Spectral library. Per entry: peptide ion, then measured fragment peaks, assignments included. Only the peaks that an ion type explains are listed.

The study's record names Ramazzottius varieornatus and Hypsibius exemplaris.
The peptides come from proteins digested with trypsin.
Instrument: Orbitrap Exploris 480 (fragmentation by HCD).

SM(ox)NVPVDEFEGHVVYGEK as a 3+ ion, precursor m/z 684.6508
* 169.133 / 34 = internal-VP-CO
* 171.076 / 15 = b2-CH4SO
* 197.129 / 21 = internal-VP
* 235.075 / 75 = b2
* 285.120 / 15 = b3-CH4SO
* 312.157 / 20 = internal-PVD
* 333.178 / 16 = y3
* 349.117 / 42 = b3
* 384.188 / 9 = b4-CH4SO
* 420.192 / 38 = a4
* 441.198 / 12 = internal-PVDE
* 448.188 / 22 = b4
* 496.242 / 21 = y4
* 588.266 / 6 = internal-PVDEF
* 595.316 / 14 = y5
* 663.314 / 7 = precursor-CH4SO+++
* 694.377 / 10 = y6
* 704.825 / 20 = y12++
* 793.885 / 10 = y14-H2O++
* 802.885 / 78 = y14++
* 803.386 / 100 = y14++ isotope
* 831.437 / 11 = y7
* 888.461 / 22 = y8
* 1017.493 / 18 = y9
* 1164.561 / 17 = y10
* 1293.612 / 13 = y11
* 1408.627 / 31 = y12
* 1507.690 / 8 = y13
* 1604.758 / 7 = y14
Chance of being right: 99%

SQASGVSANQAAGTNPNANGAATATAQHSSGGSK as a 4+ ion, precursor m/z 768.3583
* 212.103 / 18 = internal-NP
* 216.098 / 72 = b2
* 243.110 / 15 = internal-NQ
* 273.120 / 9 = internal-SAN
* 283.140 / 10 = internal-PNA
* 287.134 / 27 = b3
* 314.148 / 10 = internal-ANQ
* 326.146 / 7 = internal-NPN
* 397.183 / 14 = internal-NPNA
* 413.178 / 7 = b5-H2O
* 435.220 / 10 = y5
* 480.228 / 7 = y10++
* 512.247 / 9 = b6-H2O
* 513.230 / 10 = b6-NH3
* 522.252 / 16 = y6
* 525.242 / 7 = internal-PNANGA
* 530.255 / 20 = b6
* 576.276 / 30 = y19+++
* 617.287 / 7 = b7
* 659.306 / 18 = y7
* 665.820 / 8 = y15++
* 666.318 / 9 = y15++ isotope
* 688.323 / 8 = b8
* 722.845 / 8 = y16++
* 758.364 / 11 = y17++
* 787.374 / 10 = y8
* 815.380 / 12 = y18++
* 854.912 / 10 = y19-H2O++
* 855.403 / 21 = y19-NH3++
* 858.407 / 16 = y9
* 863.910 / 100 = y19++
* 912.422 / 11 = b10-H2O
* 920.929 / 11 = y20++
* 921.425 / 14 = y20++ isotope
* 930.426 / 8 = b10
* 959.450 / 23 = y10
* 971.455 / 7 = y21++
* 990.960 / 7 = y22-H2O++
* 991.455 / 12 = y22-NH3++
* 999.962 / 19 = y22++
* 1026.475 / 7 = y23-H2O++
* 1026.978 / 13 = y23-NH3++
* 1030.491 / 23 = y11
* 1035.489 / 14 = y23++
* 1035.988 / 19 = y23++ isotope
* 1062.486 / 7 = y24-NH3++
* 1131.539 / 29 = y12
* 1202.579 / 24 = y13
* 1273.618 / 7 = y14
* 1330.639 / 18 = y15
* 1444.673 / 15 = y16
* 1515.697 / 6 = y17
Chance of being right: 99%

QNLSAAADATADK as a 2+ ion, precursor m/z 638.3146
* 147.113 / 11 = y1
* 159.076 / 4 = internal-SA
* 173.129 / 3 = internal-LS-CO
* 183.113 / 4 = internal-LS-H2O
* 200.140 / 4 = internal-NL-CO
* 201.124 / 4 = internal-LS
* 225.098 / 28 = b2-H2O
* 226.082 / 27 = b2-NH3
* 228.135 / 3 = internal-NL
* 230.114 / 3 = internal-SAA
* 243.109 / 46 = b2
* 244.132 / 3 = y2-H2O
* 262.140 / 16 = y2
* 288.120 / 4 = internal-DAT
* 329.146 / 3 = internal-AAAD
* 333.177 / 16 = y3
* 338.183 / 13 = b3-H2O
* 339.166 / 24 = b3-NH3
* 356.194 / 17 = b3
* 359.157 / 4 = internal-ADAT
* 425.215 / 4 = b4-H2O
* 426.199 / 13 = b4-NH3
* 434.224 / 16 = y4
* 496.249 / 3 = b5-H2O
* 497.234 / 6 = b5-NH3
* 505.262 / 24 = y5
* 567.290 / 4 = b6-H2O
* 568.275 / 5 = b6-NH3
* 620.290 / 23 = y6
* 629.307 / 68 = precursor-H2O++
* 691.325 / 38 = y7
* 753.357 / 8 = b8-H2O
* 762.363 / 61 = y8
* 824.394 / 4 = b9-H2O
* 833.400 / 57 = y9
* 902.426 / 7 = y10-H2O
* 920.432 / 100 = y10
* 996.474 / 3 = b11-H2O
* 1033.516 / 39 = y11
* 1111.507 / 5 = b12-H2O
* 1147.557 / 8 = y12
Chance of being right: 99%

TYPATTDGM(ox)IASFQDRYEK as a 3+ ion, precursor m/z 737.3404
* 169.097 / 24 = internal-PA
* 205.067 / 3 = internal-GM(ox)
* 237.124 / 100 = a2
* 252.133 / 4 = internal-PAT-H2O
* 265.119 / 10 = b2
* 270.144 / 10 = internal-PAT
* 486.219 / 8 = internal-PATTD
* 493.239 / 3 = y7++
* 572.273 / 4 = y9++
* 595.321 / 9 = y4
* 649.308 / 29 = y17+++
* 698.845 / 6 = y12-CH4SO++
* 710.353 / 6 = y5
* 730.851 / 8 = y12++
* 788.367 / 6 = y13++
* 838.399 / 6 = y6
* 838.886 / 10 = y14++
* 839.388 / 13 = y14++ isotope
* 857.408 / 14 = y15-CH4SO++
* 889.412 / 26 = y15++
* 924.927 / 12 = y16++
* 925.430 / 18 = y16++ isotope
* 941.452 / 24 = y17-CH4SO++
* 964.951 / 5 = y17-NH3++
* 973.454 / 28 = y17++
* 985.469 / 8 = y7
* 1072.502 / 19 = y8
* 1143.533 / 22 = y9
* 1256.626 / 6 = y10
Chance of being right: 99%

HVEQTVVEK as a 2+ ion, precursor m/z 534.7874
* 129.102 / 38 = y1-H2O
* 130.086 / 27 = y1-NH3
* 147.113 / 50 = y1
* 201.123 / 4 = internal-TV
* 209.140 / 100 = a2
* 229.118 / 7 = internal-VE
* 237.135 / 76 = b2
* 258.110 / 4 = internal-EQ
* 258.144 / 50 = y2-H2O
* 276.155 / 32 = y2
* 289.139 / 6 = b5-H2O++
* 298.146 / 8 = b5++
* 338.675 / 10 = b6-H2O++
* 341.145 / 8 = internal-EQT-H2O
* 347.678 / 3 = b6++
* 348.166 / 14 = b3-H2O
* 357.179 / 3 = internal-VEQ
* 359.155 / 5 = internal-EQT
* 366.177 / 8 = b3
* 375.224 / 28 = y3
* 458.224 / 12 = internal-VEQT
* 474.292 / 6 = y4
* 494.234 / 10 = b4
* 525.784 / 8 = precursor-H2O++
* 526.278 / 5 = precursor-NH3++
* 575.339 / 8 = y5
* 577.272 / 20 = b5-H2O
* 595.285 / 30 = b5
* 666.357 / 10 = a6
* 676.342 / 22 = b6-H2O
* 694.351 / 44 = b6
* 703.398 / 7 = y6
* 765.423 / 6 = a7
* 775.404 / 5 = b7-H2O
* 793.419 / 32 = b7
* 814.436 / 7 = y7-H2O
* 832.440 / 76 = y7
* 904.448 / 2 = b8-H2O
* 905.439 / 2 = b8-NH3
* 922.465 / 11 = b8
* 931.508 / 39 = y8
Chance of being right: 99%

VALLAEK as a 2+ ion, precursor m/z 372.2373
* 86.097 / 70 = imm(L/I)
* 143.118 / 81 = a2
* 147.113 / 27 = y1
* 171.113 / 61 = b2
* 199.182 / 17 = internal-LL-CO
* 227.175 / 19 = internal-LL
* 258.144 / 16 = y2-H2O
* 276.155 / 38 = y2
* 347.193 / 39 = y3
* 460.277 / 52 = y4
* 573.361 / 81 = y5
* 644.396 / 100 = y6
Chance of being right: 98%